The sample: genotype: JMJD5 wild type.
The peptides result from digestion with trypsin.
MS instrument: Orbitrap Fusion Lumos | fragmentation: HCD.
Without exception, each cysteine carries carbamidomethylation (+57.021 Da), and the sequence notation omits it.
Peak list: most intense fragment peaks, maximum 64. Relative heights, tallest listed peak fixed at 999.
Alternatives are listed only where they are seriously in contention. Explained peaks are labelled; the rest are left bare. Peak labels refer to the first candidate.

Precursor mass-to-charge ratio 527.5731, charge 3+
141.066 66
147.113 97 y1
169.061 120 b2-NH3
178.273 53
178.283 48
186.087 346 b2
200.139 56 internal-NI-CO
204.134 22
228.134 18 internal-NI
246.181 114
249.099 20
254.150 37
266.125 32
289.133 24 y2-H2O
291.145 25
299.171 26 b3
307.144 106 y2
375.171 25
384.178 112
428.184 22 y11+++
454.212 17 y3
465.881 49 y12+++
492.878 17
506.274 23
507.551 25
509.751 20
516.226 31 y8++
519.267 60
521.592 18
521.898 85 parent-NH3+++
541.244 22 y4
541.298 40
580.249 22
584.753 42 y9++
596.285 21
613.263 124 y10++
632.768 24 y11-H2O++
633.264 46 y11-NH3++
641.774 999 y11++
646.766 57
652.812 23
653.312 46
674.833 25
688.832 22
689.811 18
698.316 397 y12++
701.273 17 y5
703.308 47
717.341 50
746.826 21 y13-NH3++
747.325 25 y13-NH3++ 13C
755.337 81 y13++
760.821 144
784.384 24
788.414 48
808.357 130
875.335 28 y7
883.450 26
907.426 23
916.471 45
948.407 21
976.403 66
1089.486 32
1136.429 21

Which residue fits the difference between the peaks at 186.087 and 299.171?
Here the gap is 113.084, a match for leucine or isoleucine (L/I) with its residue mass of 113.084.

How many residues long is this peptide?
Number of residues: 14.

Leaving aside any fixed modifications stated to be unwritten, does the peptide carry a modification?
No reportable modification.

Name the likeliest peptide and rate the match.
ANIGGHRSSCSFCK (firm)
Apparently also in the isolation window: HQNAELDVK (2+, m/z 527.27): 246.181 (y2) | 266.125 (b2) | 580.249 (b5) | 788.414 (y7) | 808.357 (b7) | 907.426 (b8) | 916.471 (y8)